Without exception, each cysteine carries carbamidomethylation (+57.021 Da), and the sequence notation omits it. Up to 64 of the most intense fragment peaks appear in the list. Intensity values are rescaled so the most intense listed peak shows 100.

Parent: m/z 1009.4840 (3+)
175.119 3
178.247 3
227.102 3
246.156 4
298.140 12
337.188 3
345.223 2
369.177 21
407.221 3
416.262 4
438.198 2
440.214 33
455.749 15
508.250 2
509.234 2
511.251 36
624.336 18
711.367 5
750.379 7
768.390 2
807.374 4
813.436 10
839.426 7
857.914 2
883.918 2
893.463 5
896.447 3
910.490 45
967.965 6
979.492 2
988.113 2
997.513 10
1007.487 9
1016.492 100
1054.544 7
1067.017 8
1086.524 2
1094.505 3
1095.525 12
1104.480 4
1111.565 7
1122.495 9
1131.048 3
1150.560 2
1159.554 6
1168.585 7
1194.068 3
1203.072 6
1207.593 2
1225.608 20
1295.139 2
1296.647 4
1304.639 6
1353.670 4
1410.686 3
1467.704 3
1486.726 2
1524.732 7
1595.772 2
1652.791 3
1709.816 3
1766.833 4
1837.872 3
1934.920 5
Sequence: AAAAAALS[+79.9663]GAGTPPAGGGAGGGGAGGGGSPPGGWAVAR selected as M+2
Posterior probability: 90%
Also possible: none
Modified residues: phosphorylation on S8; Calculated monoisotopic mass: 3023.3999 Da; Bond coverage: 27 of 37; Protein match: Forkhead box protein K2 (FOXK2, Q01167); Location: 2-39; Organism: Homo sapiens; Measured neutral mass: 3025.430 Da (M+2 peak); Order not fixed by the main ion series: A1-S8, P31-W34
Fragment assignments: 175.12 -> y1 | 246.16 -> y2 | 345.22 -> y3 | 416.26 -> y4 | 813.44 -> y8 | 407.22 -> y8++ | 910.49 -> y9 | 455.75 -> y9++ | 997.51 -> y10 | 1054.54 -> y11 | 1111.57 -> y12 | 1168.59 -> y13 | 1225.61 -> y14 | 1296.65 -> y15 | 1353.67 -> y16 | 1410.69 -> y17 | 1467.70 -> y18 | 1524.73 -> y19 | 1595.77 -> y20 | 1652.79 -> y21 | 1709.82 -> y22 | 1766.83 -> y23 | 883.92 -> y23++ | 1837.87 -> y24 | 1934.92 -> y25 | 967.97 -> y25++ | 1016.49 -> y26++ | 1067.02 -> y27++ | 1095.53 -> y28++ | 1131.05 -> y29++ | 1159.55 -> y30++ | 893.46 -> y9-NH3 | 1207.59 -> y14-H2O | 1007.49 -> y26-H2O++ | 1086.52 -> y28-H2O++ | 1194.07 -> y31-H3PO4++

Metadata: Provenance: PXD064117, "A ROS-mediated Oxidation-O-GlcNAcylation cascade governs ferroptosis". Sample organism: Homo sapiens. The study examines how ferroptosis-induced reactive oxygen species oxidise and activate O-GlcNAc transferase (OGT), which O-GlcNAcylates FOXK2 to drive SLC7A11 transcription and ferroptosis resistance in hepatocellular carcinoma. Immunoprecipitated FOXK2 and gel-purified OGT were digested and analysed by LC-MS/MS to map O-GlcNAcylation and oxidation sites. Sample conditions: material: immunoprecipitated FOXK2 protein; extract: FOXK2 immunoprecipitation, S-Trap digest. The enzyme used for digestion was trypsin. Mass spectrometer Orbitrap Fusion Lumos, fragmentation HCD.